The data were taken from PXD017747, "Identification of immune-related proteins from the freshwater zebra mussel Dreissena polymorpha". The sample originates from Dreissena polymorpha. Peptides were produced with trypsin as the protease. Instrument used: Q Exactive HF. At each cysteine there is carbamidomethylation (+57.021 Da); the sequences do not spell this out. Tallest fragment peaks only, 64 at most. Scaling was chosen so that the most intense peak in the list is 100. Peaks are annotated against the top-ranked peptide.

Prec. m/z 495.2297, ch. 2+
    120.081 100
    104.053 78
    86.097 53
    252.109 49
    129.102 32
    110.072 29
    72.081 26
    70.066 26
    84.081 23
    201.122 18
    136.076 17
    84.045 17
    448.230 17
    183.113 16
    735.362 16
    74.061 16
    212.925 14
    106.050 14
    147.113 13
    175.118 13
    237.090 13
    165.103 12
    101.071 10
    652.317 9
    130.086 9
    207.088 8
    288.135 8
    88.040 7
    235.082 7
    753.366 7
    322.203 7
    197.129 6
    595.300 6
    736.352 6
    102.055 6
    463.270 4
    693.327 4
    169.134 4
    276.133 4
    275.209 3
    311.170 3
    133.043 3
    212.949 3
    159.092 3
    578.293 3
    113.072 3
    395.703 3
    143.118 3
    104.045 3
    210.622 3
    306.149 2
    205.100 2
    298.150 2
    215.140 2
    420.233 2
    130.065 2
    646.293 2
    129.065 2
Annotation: 106.050 y1; 237.090 y2; 252.109 b2; 448.230 b4; 595.300 b5; 298.150 b5^2+; 652.317 b6; 753.366 b7; 88.040 y1-H2O; 235.082 b2-NH3; 735.362 b7-H2O; 420.233 a4; 169.134 int PV-CO; 197.129 int PV; 311.170 int NPV; 70.066 imm P; 72.081 imm V; 74.061 imm T; 104.053 imm M; 110.072 imm H; 120.081 imm F
What it could be:
#1 HNPVFGTMS [near certain, 99%]
Mods: none; Formula: C43H64N12O13S; Calculated monoisotopic mass: 988.4437 Da; Precursor error: +1.2 ppm; Explained intensity: 56%; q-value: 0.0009; Protein match: Actin-related protein 3 (DPMN_061012, A0A9D4C722); Protein positions: 410-418; Protein's organism: Dreissena polymorpha; Observed mass: 988.445 Da; Stretches of unproven order: H1-N2, P3-V4